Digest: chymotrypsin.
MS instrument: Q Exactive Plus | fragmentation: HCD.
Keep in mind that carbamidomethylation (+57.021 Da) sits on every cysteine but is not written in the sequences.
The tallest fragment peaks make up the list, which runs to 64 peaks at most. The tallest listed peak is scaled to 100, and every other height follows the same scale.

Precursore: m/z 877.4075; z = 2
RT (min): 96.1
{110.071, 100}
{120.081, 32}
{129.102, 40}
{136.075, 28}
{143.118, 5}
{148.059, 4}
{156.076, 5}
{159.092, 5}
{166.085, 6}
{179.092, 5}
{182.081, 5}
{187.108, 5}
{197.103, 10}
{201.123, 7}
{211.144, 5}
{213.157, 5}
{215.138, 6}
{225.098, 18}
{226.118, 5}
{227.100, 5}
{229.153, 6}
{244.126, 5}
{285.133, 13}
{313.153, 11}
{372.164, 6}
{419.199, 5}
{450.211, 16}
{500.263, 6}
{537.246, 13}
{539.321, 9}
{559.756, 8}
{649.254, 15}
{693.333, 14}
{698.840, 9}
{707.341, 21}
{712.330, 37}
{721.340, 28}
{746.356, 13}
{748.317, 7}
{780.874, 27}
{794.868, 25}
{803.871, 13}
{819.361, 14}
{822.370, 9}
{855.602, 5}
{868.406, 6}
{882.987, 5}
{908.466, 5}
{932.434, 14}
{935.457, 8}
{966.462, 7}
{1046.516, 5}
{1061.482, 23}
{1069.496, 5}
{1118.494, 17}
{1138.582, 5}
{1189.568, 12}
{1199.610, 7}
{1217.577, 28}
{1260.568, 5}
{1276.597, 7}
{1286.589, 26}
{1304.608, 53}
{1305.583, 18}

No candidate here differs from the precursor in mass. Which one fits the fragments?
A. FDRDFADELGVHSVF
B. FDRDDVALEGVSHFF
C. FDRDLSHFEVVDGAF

B = FDRDDVALEGVSHFF. Matches among the b and y ions: 5 for A, 21 for B and 5 for C.

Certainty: 0.99
Fragment matches: y1 = 166.085, y2 = 313.153, y3 = 450.211, y4 = 537.246, y6 = 693.333, y7 = 822.370, y8 = 935.457, y13++ = 746.356, y14++ = 803.871, b3 = 419.199, b5 = 649.254, b6 = 748.317, b7 = 819.361, b8 = 932.434, b9 = 1061.482, b10 = 1118.494, b10++ = 559.756, b11 = 1217.577, b12 = 1304.608, b13++ = 721.340, b14++ = 794.868, b12-H2O = 1286.589, b13-H2O++ = 712.330, p-H2O++ = 868.406, VS internal = 187.108, SH-CO internal = 197.103, SH internal = 225.098, GVS-H2O internal = 226.118, GVS internal = 244.126, HF internal = 285.133, SHF internal = 372.164, H immonium = 110.071, F immonium = 120.081